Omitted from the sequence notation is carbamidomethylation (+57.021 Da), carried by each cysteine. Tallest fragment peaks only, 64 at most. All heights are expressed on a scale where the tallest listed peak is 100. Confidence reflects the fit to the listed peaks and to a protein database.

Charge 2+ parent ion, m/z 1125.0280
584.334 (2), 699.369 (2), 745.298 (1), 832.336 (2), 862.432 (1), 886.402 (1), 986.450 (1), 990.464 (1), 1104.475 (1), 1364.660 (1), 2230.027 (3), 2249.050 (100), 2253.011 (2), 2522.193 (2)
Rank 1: LNDKLDYECLVGFENEYK (prob. 60%)
Ion assignments:
584.33	b5
699.37	b6
862.43	b7
886.40	y7
2249.05	prec

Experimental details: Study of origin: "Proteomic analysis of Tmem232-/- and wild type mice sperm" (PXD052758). The specimen is from Mus musculus. Recorded for this sample: material: sperm from caudal epididymis; time: 8 weeks old; multiplexed genotypes: Tmem232 knockout and wild type. Peptides were generated by digestion with trypsin. Instrument for these spectra: timsTOF Pro. Fragment peaks have been charge-reduced to 1+ wherever their charge could be determined.